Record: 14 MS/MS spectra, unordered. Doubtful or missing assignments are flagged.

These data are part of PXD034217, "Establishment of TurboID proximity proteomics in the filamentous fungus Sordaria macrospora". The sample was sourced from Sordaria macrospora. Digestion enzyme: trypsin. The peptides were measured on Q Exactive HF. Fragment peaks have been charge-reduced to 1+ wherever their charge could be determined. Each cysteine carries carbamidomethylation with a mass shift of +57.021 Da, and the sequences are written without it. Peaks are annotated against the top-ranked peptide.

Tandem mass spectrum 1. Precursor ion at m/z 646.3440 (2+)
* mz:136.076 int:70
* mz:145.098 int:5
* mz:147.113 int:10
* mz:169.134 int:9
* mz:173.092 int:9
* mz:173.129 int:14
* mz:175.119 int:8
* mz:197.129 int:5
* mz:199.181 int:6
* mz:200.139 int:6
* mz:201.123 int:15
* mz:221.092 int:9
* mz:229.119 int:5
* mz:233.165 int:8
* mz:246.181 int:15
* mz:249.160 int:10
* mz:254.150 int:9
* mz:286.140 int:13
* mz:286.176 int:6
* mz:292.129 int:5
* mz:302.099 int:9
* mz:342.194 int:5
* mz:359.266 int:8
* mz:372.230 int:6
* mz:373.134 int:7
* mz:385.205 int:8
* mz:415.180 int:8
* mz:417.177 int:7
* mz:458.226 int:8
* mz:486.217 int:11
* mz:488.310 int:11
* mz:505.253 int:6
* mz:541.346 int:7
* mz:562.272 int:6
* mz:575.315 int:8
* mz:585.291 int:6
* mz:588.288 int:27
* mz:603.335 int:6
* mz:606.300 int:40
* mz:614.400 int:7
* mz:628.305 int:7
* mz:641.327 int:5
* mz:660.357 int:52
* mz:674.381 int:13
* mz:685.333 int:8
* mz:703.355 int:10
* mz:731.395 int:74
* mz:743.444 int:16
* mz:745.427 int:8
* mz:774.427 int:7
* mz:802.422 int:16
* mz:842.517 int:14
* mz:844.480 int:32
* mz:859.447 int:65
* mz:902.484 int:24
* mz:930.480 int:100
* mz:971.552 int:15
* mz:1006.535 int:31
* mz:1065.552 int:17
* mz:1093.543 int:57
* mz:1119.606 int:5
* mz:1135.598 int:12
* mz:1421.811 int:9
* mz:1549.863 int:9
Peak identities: 175.119 -> y1 +R; 575.315 -> y5; 674.381 -> y6 +V; 745.427 -> y7 +A; 859.447 -> y8 +N; 1006.535 -> y9 +F; 1119.606 -> y10 +I; 173.092 -> b2 +TA; 286.176 -> b3 +I; 145.098 -> a2
Hits:
#1 TAIFNAVEASLR	90%
Calculated mass: 1290.6932 Da | Organism: Sordaria macrospora

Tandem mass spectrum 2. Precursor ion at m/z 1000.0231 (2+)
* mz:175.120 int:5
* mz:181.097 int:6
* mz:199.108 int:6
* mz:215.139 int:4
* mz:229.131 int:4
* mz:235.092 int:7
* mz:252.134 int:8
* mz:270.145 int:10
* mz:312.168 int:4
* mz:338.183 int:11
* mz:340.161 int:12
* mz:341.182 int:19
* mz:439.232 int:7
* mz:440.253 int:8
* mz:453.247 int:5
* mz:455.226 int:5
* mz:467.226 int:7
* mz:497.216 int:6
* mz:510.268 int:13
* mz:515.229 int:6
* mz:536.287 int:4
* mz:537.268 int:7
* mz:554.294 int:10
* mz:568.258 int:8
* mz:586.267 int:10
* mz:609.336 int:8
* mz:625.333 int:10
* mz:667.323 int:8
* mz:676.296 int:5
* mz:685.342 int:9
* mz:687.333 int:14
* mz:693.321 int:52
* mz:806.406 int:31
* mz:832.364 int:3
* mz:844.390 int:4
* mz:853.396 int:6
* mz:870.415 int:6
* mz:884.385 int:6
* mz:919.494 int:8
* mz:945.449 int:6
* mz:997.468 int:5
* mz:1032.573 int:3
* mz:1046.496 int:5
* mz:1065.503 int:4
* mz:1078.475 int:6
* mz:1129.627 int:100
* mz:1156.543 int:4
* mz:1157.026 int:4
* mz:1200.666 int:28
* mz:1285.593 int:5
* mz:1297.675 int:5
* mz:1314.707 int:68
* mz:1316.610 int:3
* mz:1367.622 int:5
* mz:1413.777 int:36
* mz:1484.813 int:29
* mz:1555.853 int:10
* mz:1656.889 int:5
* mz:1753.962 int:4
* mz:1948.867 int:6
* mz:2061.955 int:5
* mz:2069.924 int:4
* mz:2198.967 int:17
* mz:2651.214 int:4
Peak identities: 175.120 -> y1 +R; 338.183 -> y2 +Y; 467.226 -> y3 +E; 693.321 -> y5 +PE; 806.406 -> y6 +L; 919.494 -> y7 +I; 1032.573 -> y8 +L; 1129.627 -> y9 +P; 1200.666 -> y10 +A; 1314.707 -> y11 +N; 1413.777 -> y12 +V; 1484.813 -> y13 +A; 1555.853 -> y14 +A; 1656.889 -> y15 +T; 1753.962 -> y16 +P; 515.229 -> b6; 586.267 -> b7 +A; 685.342 -> b8 +V; 870.415 -> b10 +NA; 676.296 -> y5-NH3; 1297.675 -> y11-NH3; 497.216 -> b6-H2O; 568.258 -> b7-H2O; 667.323 -> b8-H2O; 853.396 -> b10-NH3; 181.097 -> int. PT-H2O; 199.108 -> int. PT; 252.134 -> int. PTA-H2O; 270.145 -> int. PTA; 341.182 -> int. PTAA; 440.253 -> int. PTAAV; 554.294 -> int. PTAAVN
Hits:
#1 GGMPTAAVNAPLILPEEYR	99%
Calculated mass: 1998.0244 Da | Organism: Sordaria macrospora

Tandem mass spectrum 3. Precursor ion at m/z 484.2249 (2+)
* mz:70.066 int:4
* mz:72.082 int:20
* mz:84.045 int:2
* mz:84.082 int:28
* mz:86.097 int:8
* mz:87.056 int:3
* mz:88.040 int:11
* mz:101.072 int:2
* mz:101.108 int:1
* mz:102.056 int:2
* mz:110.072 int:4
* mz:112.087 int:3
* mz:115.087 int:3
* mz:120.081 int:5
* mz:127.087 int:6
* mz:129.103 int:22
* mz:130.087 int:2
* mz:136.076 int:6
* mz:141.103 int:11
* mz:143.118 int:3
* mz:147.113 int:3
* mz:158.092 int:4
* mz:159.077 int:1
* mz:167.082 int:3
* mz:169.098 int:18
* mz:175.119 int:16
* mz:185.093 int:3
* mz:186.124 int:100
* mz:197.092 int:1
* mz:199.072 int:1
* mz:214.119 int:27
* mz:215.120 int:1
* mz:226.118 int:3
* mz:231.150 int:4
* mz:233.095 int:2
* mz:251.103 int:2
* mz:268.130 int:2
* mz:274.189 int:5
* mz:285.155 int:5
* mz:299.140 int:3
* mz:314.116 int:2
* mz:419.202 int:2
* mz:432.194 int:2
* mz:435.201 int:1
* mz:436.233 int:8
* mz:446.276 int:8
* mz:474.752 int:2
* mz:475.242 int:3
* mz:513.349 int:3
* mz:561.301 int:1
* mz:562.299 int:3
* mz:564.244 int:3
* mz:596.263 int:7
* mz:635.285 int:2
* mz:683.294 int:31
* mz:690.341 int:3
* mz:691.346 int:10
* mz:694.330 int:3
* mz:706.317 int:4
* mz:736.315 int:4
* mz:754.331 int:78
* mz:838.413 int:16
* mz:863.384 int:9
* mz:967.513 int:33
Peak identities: 175.119 -> y1 +R; 436.233 -> y4 +GGF; 596.263 -> y5 +C; 683.294 -> y6 +S; 754.331 -> y7 +A; 214.119 -> b2 +NV; 285.155 -> b3 +A; 158.092 -> y1-NH3; 419.202 -> y4-NH3; 736.315 -> y7-H2O; 197.092 -> b2-NH3; 268.130 -> b3-NH3; 87.056 -> a1; 186.124 -> a2; 159.077 -> int. AS; 72.082 -> V immonium; 112.087 -> R-NH3 immonium; 120.081 -> F immonium
Hits:
#1 NVASCGGFR	99%
Calculated mass: 966.4341 Da | Organism: Sordaria macrospora

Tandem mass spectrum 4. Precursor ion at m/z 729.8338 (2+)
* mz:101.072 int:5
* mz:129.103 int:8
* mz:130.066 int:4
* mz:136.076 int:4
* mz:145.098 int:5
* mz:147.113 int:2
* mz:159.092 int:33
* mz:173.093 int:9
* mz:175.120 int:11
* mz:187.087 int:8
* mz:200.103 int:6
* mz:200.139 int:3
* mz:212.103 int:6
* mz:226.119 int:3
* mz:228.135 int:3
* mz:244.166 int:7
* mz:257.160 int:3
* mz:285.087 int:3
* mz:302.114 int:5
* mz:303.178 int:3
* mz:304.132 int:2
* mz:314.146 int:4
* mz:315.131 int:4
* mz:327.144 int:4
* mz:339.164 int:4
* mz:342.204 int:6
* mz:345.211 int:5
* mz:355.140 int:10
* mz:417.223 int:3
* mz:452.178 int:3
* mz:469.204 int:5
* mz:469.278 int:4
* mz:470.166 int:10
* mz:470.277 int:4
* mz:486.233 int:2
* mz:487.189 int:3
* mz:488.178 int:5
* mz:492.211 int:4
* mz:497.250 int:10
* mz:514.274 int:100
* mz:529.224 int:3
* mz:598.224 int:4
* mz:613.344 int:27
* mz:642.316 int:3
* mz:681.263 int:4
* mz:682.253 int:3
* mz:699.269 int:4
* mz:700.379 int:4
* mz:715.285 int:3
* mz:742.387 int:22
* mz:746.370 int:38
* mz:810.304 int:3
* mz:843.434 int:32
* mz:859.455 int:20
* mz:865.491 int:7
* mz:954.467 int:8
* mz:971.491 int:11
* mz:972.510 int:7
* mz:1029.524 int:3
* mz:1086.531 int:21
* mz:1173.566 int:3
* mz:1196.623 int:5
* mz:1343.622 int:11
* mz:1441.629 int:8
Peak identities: 175.120 -> y1 +R; 303.178 -> y2 +Q; 417.223 -> y3 +N; 514.274 -> y4 +P; 613.344 -> y5 +V; 742.387 -> y6 +E; 843.434 -> y7 +T; 971.491 -> y8 +Q; 1086.531 -> y9 +D; 488.178 -> b4; 497.250 -> y4-NH3; 954.467 -> y8-NH3; 355.140 -> b3-H2O; 470.166 -> b4-H2O; 598.224 -> b5-H2O; 699.269 -> b6-H2O; 212.103 -> int. PN; 302.114 -> int. WD; 101.072 -> Q immonium; 159.092 -> W immonium
Hits:
#1 EGWDQTEVPNQR	99%
Calculated mass: 1457.6535 Da | Organism: Sordaria macrospora

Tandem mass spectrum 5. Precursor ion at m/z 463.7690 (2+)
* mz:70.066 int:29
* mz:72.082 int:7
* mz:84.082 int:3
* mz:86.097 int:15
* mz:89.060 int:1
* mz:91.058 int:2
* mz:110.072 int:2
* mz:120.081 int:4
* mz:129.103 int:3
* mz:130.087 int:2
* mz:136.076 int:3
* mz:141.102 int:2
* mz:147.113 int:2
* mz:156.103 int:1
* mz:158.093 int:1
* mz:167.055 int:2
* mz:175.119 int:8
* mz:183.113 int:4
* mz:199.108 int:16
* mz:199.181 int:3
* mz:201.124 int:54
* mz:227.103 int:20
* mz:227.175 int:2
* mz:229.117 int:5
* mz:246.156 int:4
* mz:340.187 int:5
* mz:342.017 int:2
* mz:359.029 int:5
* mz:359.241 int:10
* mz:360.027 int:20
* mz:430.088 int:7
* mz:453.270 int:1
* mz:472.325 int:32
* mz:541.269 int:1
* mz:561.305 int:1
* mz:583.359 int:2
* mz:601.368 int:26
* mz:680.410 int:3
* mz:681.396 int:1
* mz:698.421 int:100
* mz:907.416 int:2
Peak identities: 175.119 -> y1 +R; 246.156 -> y2 +A; 359.241 -> y3 +L; 472.325 -> y4 +L; 601.368 -> y5 +E; 698.421 -> y6 +P; 229.117 -> b2 +DL; 158.093 -> y1-NH3; 583.359 -> y5-H2O; 680.410 -> y6-H2O; 681.396 -> y6-NH3; 201.124 -> a2; 199.108 -> int. PE-CO; 199.181 -> int. LL-CO; 227.103 -> int. PE; 227.175 -> int. LL; 340.187 -> int. LPE; 453.270 -> int. LPEL; 70.066 -> P immonium; 86.097 -> L/I immonium
Hits:
#1 DLPELLAR	99%
Calculated mass: 925.5233 Da | Organism: Sordaria macrospora

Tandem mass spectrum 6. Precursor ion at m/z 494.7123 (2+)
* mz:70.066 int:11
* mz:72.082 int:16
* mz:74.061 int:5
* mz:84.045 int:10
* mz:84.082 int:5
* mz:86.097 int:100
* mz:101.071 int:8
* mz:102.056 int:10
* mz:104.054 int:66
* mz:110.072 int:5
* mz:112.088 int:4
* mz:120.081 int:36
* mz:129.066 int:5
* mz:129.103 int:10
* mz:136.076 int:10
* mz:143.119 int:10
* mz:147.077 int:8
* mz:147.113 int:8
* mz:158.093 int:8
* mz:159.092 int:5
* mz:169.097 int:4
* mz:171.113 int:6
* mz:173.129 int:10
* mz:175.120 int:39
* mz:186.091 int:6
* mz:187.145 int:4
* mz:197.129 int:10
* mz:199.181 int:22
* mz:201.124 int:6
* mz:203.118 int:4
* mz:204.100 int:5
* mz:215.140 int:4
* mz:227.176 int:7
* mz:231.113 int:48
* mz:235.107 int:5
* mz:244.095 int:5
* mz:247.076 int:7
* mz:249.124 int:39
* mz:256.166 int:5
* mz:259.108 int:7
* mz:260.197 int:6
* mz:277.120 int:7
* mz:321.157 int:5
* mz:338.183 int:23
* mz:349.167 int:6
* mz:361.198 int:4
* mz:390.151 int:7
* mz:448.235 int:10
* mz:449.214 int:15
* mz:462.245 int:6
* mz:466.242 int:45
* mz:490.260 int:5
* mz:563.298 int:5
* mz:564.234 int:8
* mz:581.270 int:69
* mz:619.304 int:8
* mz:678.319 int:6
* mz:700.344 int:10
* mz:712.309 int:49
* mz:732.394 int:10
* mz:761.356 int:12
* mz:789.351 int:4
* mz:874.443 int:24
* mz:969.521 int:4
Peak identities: 175.120 -> y1 +R; 338.183 -> y2 +Y; 466.242 -> y3 +Q; 581.270 -> y4 +D; 712.309 -> y5 +M; 277.120 -> b2 +EF; 158.093 -> y1-NH3; 321.157 -> y2-NH3; 448.235 -> y3-H2O; 449.214 -> y3-NH3; 259.108 -> b2-H2O; 390.151 -> b3-H2O; 102.056 -> a1; 249.124 -> a2; 244.095 -> int. DQ; 247.076 -> int. MD; 84.045 -> E-H2O immonium; 101.071 -> Q immonium; 104.054 -> M immonium; 112.088 -> R-NH3 immonium; 120.081 -> F immonium; 136.076 -> Y immonium
Hits:
#1 EFMDQYR	99%
Calculated mass: 987.4120 Da | Organism: Sordaria macrospora

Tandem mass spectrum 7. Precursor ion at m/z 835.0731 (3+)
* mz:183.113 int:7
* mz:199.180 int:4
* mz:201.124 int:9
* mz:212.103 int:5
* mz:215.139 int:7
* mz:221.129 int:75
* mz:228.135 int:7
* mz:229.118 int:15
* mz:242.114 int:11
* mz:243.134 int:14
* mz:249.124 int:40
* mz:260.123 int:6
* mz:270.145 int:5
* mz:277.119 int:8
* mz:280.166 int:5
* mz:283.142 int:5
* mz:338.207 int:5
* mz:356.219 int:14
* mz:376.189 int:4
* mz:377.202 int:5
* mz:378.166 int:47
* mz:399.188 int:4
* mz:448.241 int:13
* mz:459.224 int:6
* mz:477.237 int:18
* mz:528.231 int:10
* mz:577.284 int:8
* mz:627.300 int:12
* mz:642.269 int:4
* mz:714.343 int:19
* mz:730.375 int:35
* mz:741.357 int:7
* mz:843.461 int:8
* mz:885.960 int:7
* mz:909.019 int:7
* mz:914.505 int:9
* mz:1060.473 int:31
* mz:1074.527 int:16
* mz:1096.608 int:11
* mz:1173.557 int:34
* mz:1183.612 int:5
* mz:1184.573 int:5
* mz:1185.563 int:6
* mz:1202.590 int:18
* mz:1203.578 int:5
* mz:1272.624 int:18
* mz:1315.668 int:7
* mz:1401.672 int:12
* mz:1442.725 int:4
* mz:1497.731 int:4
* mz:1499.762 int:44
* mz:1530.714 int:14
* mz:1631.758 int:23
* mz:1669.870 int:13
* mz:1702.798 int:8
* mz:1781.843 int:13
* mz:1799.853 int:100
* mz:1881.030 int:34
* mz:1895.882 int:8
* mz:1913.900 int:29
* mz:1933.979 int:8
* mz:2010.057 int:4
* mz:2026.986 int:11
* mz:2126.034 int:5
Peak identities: 377.202 -> y3 +TEK; 448.241 -> y4 +A; 577.284 -> y5 +E; 714.343 -> y6 +H; 1060.473 -> y9 +CSV; 1173.557 -> y10 +I; 1272.624 -> y11 +V; 1401.672 -> y12 +E; 1530.714 -> y13 +E; 1631.758 -> y14 +T; 1702.798 -> y15 +A; 1799.853 -> y16 +P; 1913.900 -> y17 +N; 2026.986 -> y18 +I; 2126.034 -> y19 +V; 249.124 -> b2 +TF; 378.166 -> b3 +E; 477.237 -> b4 +V; 1781.843 -> y16-H2O; 1895.882 -> y17-H2O; 459.224 -> b4-H2O; 221.129 -> a2; 201.124 -> int. EV-CO; 212.103 -> int. NP; 228.135 -> int. IN; 229.118 -> int. EV; 270.145 -> int. PAT; 277.119 -> int. FE; 283.142 -> int. NPA; 376.189 -> int. FEV; 399.188 -> int. PATE; 528.231 -> int. PATEE; 627.300 -> int. PATEEV
Hits:
#1 TFEVINPATEEVICSVHEATEK	99%
Calculated mass: 2502.1948 Da | Organism: Sordaria macrospora

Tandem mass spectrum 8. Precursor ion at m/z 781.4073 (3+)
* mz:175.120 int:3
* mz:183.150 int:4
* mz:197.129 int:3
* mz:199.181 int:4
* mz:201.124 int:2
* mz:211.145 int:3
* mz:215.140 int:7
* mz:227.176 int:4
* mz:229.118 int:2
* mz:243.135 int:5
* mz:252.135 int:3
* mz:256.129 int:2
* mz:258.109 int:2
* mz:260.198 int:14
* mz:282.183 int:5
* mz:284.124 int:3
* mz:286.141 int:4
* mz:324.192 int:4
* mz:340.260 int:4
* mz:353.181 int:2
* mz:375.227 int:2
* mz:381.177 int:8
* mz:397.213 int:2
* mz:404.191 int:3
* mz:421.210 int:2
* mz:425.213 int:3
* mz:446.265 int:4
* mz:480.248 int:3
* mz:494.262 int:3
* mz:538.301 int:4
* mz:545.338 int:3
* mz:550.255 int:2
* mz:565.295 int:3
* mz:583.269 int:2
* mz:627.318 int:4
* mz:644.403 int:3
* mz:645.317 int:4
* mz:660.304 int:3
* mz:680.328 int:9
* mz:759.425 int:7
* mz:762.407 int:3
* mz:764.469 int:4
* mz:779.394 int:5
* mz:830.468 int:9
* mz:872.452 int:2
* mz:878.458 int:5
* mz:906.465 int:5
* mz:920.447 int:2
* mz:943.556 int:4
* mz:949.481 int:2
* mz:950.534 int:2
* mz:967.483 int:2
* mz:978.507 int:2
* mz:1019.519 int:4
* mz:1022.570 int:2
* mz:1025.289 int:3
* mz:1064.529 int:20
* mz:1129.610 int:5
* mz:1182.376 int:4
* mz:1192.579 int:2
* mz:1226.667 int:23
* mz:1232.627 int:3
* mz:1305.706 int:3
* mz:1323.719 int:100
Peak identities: 260.198 -> y2 +IK; 375.227 -> y3 +D; 446.265 -> y4 +A; 545.338 -> y5 +V; 644.403 -> y6 +V; 759.425 -> y7 +D; 830.468 -> y8 +A; 943.556 -> y9 +L; 1129.610 -> y11 +GE; 1226.667 -> y12 +P; 1323.719 -> y13 +P; 243.135 -> b2 +EI; 762.407 -> b7; 1019.519 -> b10 +EGA; 1305.706 -> y13-H2O; 324.192 -> b3-H2O; 645.317 -> b6-H2O; 215.140 -> a2; 201.124 -> int. VE-CO; 229.118 -> int. VE; 252.135 -> int. PPG; 258.109 -> int. EGA; 284.124 -> int. PGE; 286.141 -> int. VEG; 381.177 -> int. PPGE; 397.213 -> int. PGEL; 421.210 -> int. VSSF; 494.262 -> int. PPGEL
Hits:
#1 EIVSSFVEGAPPGELADVVADIK	99%
Calculated mass: 2341.2053 Da | Organism: Sordaria macrospora

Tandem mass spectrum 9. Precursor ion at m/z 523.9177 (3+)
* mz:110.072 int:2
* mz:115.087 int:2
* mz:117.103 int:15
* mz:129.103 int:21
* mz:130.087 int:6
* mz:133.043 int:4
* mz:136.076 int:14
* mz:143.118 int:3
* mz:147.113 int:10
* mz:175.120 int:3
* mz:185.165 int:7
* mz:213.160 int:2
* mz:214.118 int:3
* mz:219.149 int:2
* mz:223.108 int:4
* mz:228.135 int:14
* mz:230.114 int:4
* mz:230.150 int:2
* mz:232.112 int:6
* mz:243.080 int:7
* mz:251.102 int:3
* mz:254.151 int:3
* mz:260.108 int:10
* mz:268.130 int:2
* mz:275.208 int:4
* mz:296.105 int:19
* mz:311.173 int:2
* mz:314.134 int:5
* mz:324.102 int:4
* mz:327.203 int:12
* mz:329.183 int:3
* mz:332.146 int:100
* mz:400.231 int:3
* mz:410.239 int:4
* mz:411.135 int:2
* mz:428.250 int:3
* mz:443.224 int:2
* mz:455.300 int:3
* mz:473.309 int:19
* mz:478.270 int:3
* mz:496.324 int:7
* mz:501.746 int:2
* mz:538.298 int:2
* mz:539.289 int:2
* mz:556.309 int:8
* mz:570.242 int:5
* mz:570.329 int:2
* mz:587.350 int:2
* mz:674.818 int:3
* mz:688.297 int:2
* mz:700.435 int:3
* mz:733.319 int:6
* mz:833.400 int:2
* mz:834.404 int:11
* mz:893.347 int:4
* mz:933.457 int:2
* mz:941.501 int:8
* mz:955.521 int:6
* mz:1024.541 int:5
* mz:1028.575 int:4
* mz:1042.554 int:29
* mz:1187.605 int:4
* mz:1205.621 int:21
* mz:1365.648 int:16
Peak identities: none made
Hits: no peptide assigned

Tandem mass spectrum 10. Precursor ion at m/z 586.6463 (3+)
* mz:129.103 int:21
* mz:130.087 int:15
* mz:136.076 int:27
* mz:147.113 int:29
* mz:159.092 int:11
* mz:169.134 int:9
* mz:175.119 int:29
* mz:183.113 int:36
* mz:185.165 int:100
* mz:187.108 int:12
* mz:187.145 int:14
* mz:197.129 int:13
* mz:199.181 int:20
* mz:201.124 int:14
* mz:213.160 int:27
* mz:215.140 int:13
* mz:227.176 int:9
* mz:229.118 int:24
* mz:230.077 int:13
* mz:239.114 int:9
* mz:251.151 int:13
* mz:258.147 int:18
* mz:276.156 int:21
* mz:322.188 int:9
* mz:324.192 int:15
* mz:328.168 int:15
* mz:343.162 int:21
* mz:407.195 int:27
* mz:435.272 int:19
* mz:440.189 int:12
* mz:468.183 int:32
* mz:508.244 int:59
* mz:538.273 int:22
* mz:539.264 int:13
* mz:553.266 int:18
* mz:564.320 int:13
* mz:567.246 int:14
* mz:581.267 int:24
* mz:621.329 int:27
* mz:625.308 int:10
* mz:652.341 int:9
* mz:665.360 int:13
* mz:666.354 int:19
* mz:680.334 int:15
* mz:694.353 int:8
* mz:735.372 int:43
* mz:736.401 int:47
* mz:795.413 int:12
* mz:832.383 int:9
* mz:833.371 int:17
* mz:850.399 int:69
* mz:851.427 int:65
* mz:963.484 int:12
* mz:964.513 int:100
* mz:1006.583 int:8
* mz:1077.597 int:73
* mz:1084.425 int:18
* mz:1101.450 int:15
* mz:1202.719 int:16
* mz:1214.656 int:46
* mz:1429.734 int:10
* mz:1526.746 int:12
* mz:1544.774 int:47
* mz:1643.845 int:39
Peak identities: none made
Hits: none found

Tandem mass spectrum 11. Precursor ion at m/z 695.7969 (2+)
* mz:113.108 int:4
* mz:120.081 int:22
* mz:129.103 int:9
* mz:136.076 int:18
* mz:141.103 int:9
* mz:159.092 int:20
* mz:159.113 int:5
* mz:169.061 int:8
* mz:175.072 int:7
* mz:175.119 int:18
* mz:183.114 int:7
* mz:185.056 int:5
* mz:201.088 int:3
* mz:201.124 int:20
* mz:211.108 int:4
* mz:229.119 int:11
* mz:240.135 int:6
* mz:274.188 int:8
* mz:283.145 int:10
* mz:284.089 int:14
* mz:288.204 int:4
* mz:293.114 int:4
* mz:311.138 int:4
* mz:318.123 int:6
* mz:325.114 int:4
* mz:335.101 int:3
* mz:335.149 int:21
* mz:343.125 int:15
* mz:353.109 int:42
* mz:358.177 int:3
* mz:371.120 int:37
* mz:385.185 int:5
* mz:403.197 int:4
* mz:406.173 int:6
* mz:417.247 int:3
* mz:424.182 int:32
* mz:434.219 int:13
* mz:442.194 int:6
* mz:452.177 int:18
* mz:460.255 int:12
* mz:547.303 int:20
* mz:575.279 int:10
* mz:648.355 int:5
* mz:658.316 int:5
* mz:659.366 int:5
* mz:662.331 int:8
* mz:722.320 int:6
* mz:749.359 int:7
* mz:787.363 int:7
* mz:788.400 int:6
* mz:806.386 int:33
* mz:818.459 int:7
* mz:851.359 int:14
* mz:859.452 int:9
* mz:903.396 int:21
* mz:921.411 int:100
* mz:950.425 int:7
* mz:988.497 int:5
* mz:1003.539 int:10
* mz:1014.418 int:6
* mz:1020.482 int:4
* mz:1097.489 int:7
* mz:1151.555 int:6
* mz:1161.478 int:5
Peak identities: none made
Hits: unknown

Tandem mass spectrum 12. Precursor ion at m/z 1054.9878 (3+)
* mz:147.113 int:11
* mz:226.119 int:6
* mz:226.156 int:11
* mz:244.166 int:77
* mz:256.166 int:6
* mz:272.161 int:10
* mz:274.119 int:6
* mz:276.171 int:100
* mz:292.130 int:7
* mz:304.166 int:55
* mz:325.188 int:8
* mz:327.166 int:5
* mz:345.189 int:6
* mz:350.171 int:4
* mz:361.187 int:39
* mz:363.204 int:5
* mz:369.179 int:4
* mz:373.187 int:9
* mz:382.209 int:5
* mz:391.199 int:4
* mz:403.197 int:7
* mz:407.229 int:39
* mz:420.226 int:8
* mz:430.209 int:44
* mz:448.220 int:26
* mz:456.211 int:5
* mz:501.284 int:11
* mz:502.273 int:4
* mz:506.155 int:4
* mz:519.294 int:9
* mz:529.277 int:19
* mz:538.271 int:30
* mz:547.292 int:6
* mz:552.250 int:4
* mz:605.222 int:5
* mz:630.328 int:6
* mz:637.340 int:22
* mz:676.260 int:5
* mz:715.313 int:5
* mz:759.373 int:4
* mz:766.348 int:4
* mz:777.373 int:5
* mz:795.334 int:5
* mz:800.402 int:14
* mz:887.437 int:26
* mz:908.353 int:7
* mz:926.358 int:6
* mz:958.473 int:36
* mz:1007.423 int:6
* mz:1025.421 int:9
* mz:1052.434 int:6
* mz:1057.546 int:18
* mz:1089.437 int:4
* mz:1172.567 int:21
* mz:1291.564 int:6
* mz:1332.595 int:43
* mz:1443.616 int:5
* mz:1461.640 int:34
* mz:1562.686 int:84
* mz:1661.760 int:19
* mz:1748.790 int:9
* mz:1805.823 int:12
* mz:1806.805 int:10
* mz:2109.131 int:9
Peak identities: none made
Hits: no reliable match

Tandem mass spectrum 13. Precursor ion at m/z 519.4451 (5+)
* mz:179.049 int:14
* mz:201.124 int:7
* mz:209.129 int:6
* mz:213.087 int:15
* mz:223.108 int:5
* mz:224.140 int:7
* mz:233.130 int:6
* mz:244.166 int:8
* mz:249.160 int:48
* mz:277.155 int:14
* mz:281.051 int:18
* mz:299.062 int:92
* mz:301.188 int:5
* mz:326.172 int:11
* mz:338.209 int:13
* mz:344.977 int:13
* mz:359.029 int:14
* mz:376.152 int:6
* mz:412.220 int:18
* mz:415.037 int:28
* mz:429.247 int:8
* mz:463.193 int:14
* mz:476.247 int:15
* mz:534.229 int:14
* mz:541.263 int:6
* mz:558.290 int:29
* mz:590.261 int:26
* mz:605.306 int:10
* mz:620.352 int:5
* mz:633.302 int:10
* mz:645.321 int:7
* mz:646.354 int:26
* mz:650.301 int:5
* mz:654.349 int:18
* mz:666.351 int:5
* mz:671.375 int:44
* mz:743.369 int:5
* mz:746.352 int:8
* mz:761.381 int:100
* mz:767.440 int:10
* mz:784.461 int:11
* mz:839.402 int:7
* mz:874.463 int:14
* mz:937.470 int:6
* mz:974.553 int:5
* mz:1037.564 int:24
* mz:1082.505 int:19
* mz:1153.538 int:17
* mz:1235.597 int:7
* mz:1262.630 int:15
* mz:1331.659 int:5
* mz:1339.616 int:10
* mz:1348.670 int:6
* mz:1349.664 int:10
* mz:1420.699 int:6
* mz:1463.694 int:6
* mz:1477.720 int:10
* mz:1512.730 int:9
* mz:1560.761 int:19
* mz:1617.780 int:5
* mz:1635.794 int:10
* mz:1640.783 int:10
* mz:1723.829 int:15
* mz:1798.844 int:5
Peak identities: none made
Hits: no confident match

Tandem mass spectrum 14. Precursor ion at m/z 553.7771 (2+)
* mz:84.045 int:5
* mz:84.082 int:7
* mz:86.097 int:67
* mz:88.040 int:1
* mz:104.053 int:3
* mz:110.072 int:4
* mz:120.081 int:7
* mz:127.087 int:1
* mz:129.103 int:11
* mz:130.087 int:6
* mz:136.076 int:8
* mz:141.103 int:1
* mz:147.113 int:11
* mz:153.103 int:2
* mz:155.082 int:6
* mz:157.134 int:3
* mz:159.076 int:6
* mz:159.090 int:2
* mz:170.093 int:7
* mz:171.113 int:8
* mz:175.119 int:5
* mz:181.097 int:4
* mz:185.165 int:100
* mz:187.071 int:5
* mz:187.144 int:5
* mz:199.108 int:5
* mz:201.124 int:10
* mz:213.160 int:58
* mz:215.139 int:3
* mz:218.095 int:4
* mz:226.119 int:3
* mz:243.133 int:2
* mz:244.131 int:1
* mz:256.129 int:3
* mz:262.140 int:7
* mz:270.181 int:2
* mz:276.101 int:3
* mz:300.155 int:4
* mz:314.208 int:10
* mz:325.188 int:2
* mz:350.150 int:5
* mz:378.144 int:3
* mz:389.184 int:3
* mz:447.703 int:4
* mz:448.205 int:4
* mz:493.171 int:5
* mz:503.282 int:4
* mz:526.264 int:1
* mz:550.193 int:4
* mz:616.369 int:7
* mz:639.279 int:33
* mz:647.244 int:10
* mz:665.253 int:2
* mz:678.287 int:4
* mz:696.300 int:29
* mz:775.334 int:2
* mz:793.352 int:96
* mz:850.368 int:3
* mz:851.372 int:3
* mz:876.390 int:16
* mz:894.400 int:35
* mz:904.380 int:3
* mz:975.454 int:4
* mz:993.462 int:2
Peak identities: none made
Hits: unknown